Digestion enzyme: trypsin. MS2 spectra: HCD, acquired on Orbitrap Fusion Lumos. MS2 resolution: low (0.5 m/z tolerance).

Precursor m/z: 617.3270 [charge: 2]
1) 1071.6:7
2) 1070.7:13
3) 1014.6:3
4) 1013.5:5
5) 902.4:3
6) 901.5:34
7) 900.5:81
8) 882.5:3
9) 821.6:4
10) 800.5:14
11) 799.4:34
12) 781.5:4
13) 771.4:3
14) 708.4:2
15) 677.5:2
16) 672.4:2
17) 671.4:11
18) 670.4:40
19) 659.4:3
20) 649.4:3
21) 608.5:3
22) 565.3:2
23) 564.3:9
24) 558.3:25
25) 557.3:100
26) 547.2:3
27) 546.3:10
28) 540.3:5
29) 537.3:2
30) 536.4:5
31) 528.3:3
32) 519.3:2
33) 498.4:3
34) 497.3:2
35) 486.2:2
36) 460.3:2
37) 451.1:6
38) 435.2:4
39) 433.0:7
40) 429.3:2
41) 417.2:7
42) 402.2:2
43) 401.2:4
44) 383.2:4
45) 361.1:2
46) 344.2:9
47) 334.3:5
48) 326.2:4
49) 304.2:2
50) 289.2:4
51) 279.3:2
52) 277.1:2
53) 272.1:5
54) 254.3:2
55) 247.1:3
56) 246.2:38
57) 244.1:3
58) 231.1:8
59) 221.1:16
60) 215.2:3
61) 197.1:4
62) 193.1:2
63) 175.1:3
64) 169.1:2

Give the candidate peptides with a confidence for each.
YGITEIPVDAR
P(correct): 99%

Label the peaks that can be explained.
mz,ion
175.1,y1
193.1,a2
221.1,b2
246.2,y2
279.3,y5 2+
334.3,b3
344.2,y3-NH3
417.2,b4-H2O
435.2,b4
460.3,y4
540.3,y5-NH3
546.3,b5-H2O
547.2,b5-H2O 13C
557.3,y5
558.3,y5 13C
564.3,b5
565.3,b5 13C
608.5,prec-H2O 2+
659.4,b6-H2O
670.4,y6
671.4,y6 13C
677.5,b6
781.5,y7-H2O
799.4,y7
800.5,y7 13C
882.5,y8-H2O
900.5,y8
901.5,y8 13C
1013.5,y9
1014.6,y9 13C
1070.7,y10
1071.6,y10 13C

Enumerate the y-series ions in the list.
y1, y2, y4, y5, y6, y7, y8, y9 and y10.

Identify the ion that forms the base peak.
m/z 557.3 represents y5, namely the last 5 residues (PVDAR), charge 1+.

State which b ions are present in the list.
b2, b3, b4, b5 and b6.

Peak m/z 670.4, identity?
Assignment for m/z 670.4: y6, i.e. the last 6 residues (IPVDAR), charge 1+.